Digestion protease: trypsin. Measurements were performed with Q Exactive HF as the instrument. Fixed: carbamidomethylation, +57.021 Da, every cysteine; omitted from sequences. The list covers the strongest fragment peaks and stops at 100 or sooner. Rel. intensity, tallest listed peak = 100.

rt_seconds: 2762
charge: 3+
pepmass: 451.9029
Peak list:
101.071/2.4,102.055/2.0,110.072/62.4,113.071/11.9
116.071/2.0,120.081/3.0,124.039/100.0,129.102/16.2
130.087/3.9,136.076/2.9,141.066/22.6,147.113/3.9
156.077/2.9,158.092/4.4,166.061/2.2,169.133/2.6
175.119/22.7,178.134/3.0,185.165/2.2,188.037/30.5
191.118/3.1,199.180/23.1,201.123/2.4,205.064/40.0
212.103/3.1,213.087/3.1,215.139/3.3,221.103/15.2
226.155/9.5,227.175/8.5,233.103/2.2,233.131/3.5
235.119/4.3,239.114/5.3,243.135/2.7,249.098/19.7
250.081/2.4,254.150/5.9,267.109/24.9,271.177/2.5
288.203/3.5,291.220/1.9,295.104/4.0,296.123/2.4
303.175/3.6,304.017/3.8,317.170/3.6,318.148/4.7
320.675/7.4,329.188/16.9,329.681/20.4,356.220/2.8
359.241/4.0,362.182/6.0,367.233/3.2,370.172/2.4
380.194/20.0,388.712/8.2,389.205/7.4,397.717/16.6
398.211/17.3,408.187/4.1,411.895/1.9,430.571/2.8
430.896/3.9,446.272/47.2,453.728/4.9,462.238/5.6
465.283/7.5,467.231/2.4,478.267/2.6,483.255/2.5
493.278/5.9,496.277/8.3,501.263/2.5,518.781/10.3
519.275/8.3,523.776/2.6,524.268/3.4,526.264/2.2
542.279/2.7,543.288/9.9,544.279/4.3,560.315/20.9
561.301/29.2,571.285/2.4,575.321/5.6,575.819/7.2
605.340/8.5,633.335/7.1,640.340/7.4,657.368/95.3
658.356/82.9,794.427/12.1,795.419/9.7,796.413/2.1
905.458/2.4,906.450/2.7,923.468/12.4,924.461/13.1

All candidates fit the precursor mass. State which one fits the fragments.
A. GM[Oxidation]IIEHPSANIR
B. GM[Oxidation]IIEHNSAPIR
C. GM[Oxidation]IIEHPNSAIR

The answer is C. Looking at matched b and y ions, we get 13 for A, 12 for B and 15 for C.

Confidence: 99%
Peaks accounted for: 175.12 [y1], 288.20 [y2], 359.24 [y3], 446.27 [y4], 560.32 [y5], 657.37 [y6], 329.19 [y6++], 794.43 [y7], 397.72 [y7++], 923.47 [y8], 462.24 [y8++], 518.78 [y9++], 575.32 [y10++], 205.06 [b2], 318.15 [b3], 158.09 [y1-NH3], 271.18 [y2-NH3], 543.29 [y5-NH3], 640.34 [y6-NH3], 320.68 [y6-NH3++], 388.71 [y7-H2O++], 389.21 [y7-NH3++], 905.46 [y8-H2O], 906.45 [y8-NH3], 453.73 [y8-NH3++], 141.07 [b2-CH4SO], 254.15 [b3-CH4SO], 367.23 [b4-CH4SO], 496.28 [b5-CH4SO], 633.34 [b6-CH4SO], 430.57 [prec-CH4SO+++], 356.22 [internal-IIE], 362.18 [internal-IEH-H2O], 370.17 [internal-PNSA], 380.19 [internal-IEH], 483.26 [internal-PNSAI], 493.28 [internal-IIEH], 102.06 [immonium E], 110.07 [immonium H], 575.82 [y10++ iso1]